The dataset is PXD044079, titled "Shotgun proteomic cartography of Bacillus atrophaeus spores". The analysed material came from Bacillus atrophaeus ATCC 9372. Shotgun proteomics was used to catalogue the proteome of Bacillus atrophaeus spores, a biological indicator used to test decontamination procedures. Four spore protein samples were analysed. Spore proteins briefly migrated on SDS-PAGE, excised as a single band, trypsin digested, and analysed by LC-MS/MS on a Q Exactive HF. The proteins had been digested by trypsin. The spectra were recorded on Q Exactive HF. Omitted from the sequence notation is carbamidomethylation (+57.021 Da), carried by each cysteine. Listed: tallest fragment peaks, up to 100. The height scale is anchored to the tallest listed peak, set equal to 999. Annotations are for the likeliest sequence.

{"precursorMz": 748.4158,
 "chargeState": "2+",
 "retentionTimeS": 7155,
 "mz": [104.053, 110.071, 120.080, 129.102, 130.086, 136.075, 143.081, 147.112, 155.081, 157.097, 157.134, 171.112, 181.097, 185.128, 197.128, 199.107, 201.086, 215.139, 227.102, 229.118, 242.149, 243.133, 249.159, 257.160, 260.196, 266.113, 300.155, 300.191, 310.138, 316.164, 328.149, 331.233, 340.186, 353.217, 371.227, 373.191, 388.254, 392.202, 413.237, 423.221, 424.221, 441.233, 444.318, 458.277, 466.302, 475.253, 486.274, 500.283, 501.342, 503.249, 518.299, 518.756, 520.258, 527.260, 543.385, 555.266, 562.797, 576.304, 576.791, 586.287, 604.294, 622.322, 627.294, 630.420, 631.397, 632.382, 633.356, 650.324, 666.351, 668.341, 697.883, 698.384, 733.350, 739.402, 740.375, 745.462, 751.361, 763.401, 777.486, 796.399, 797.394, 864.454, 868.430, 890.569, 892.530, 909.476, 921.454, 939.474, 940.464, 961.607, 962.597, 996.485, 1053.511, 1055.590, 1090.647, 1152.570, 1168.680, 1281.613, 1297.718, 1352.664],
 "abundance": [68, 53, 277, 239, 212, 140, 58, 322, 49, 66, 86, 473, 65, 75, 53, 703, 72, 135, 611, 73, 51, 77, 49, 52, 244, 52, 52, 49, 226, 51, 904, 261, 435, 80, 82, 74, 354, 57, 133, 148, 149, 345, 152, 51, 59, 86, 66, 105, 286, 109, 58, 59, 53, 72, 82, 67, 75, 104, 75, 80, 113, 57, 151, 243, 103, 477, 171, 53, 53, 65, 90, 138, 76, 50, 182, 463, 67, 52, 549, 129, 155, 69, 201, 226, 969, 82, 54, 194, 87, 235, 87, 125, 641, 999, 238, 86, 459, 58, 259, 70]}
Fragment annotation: 104.053 imm(M); 120.080 imm(F); 129.102 y1-H2O; 130.086 y1-NH3; 136.075 imm(Y); 147.112 y1; 157.134 int(AI-CO); 171.112 a2; 181.097 b2-H2O; 185.128 int(AI); 199.107 b2; 215.139 int(EL-CO); 227.102 int(PE); 242.149 int(LGA); 243.133 int(EL); 260.196 y2; 300.155 a3; 310.138 b3-H2O; 328.149 b3; 331.233 y3; 340.186 int(PEL); 371.227 y4-NH3; 373.191 int(MLGA); 388.254 y4; 392.202 int(FIM); 413.237 a4; 423.221 b4-H2O; 424.221 int(LYF); 441.233 b4; 501.342 y5; 503.249 int(PELY); 576.304 a5; 586.287 b5-H2O; 604.294 b5; 632.382 y6; 697.883 y12^2; 698.384 y12^2 iso1; 733.350 b6-H2O; 739.402 precursor-H2O^2; 745.462 y7; 751.361 b6; 763.401 int(PELYFI); 864.454 b7; 892.530 y8; 1055.590 y9; 1168.680 y10; 1297.718 y11
Top candidate: TPELYFIMLGAIK, probability 0.99
Modifications: none | Formula: C72H114N14O18S | Monoisotopic mass: 1494.8156 Da | Error: +1.0 ppm | Share of listed intensity explained: 66% | Source protein: acetate--CoA ligase (BATR1942_12650, A0ABM5M020) | Protein positions: 109-121 | Precursor neutral mass: 1494.817 Da | Order not shown by the fragments: none